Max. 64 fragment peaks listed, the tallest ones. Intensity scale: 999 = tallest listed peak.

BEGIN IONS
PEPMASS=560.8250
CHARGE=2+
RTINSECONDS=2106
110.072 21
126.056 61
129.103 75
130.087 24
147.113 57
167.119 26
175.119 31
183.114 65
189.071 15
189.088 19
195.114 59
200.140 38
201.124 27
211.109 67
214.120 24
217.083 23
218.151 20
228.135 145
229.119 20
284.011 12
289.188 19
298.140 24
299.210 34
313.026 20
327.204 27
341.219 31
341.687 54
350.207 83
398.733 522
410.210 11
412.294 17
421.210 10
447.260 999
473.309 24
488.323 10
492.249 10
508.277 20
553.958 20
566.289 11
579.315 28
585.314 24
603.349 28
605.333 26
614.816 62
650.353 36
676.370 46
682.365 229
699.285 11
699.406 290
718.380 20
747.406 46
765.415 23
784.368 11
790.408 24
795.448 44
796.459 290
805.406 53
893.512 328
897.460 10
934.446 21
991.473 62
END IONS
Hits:
1) LNPPPEALAAK 0.99
Modified residues: none
Elemental formula: C51H85N13O15
Monoisotopic mass: 1119.6288 Da
Precursor mass error: +5.9 ppm
Matched intensity: 72%
Bonds covered: 7 of 10
Order not fixed by the main ion series: L1-N2, P5-E6, A7-L8
Fragment ions: 129.103: y(1)-18; 130.087: y(1)-17; 147.113: y(1); 167.119: internal PP-28; 195.114: internal PP; 200.140: a(2); 201.124: y(2)-17; 211.109: b(2)-17; 218.151: y(2); 228.135: b(2); 289.188: y(3); 298.140: internal PEA; 327.204: internal ALAA; 350.207: y(7)(2+); 398.733: y(8)(2+); 421.210: internal PPPE; 447.260: y(9)(2+); 473.309: y(5); 492.249: internal PPPEA; 508.277: internal PPEAL; 579.315: internal PPEALA; 605.333: internal PPPEAL; 699.406: y(7); 796.459: y(8); 893.512: y(9)

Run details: Origin (species): Homo sapiens. Digestion of the proteins employed trypsin. Fragmentation was carried out by HCD.